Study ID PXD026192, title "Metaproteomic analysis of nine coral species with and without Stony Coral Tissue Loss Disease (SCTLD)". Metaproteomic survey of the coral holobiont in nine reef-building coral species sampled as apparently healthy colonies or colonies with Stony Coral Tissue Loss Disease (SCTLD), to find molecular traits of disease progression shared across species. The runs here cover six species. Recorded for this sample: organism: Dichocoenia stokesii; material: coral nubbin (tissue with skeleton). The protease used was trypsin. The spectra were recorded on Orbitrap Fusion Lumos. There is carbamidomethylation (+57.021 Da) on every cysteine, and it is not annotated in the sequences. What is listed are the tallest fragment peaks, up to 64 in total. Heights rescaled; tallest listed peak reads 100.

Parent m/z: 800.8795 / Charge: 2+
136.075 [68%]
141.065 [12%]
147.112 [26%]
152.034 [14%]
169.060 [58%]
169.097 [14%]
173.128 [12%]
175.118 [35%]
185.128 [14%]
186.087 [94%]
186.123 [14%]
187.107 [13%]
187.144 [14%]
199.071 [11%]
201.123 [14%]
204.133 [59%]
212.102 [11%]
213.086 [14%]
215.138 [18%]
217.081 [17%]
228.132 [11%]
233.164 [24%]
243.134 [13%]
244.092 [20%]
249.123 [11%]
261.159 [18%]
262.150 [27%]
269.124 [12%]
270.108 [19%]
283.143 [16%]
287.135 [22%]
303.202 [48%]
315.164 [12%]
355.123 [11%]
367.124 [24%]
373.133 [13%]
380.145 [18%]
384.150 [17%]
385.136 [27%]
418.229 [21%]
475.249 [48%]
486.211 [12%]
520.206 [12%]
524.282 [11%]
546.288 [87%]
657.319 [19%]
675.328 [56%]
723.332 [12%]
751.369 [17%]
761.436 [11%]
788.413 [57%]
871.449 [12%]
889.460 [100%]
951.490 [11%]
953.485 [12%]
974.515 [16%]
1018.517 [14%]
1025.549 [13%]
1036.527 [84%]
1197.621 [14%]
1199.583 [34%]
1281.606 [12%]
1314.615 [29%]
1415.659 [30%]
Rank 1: GQTDYFTLEAGDVGK (firm)
Mass error: +1.7 ppm | Explained intensity: 73% | Neutral mass: 1599.744 Da | Residues the ladder does not order: G1-Q2
Ion assignments: 136.075 (imm. Y), 147.112 (y1), 169.060 (b2-NH3), 186.087 (b2), 186.123 (y2-H2O), 187.107 (y2-NH3), 187.144 (internal TL-CO), 199.071 (internal TD-H2O), 204.133 (y2), 215.138 (internal TL), 217.081 (internal TD), 243.134 (internal LE), 244.092 (internal AGD), 249.123 (internal FT), 269.124 (b3-H2O), 270.108 (b3-NH3), 287.135 (b3), 303.202 (y3), 373.133 (internal EAGD), 380.145 (internal TDY), 384.150 (b4-H2O), 385.136 (b4-NH3), 418.229 (y4), 475.249 (y5), 546.288 (y6), 657.319 (y7-H2O), 675.328 (y7), 788.413 (y8), 871.449 (y9-H2O), 889.460 (y9), 1018.517 (y10-H2O), 1036.527 (y10), 1199.583 (y11), 1314.615 (y12), 1415.659 (y13)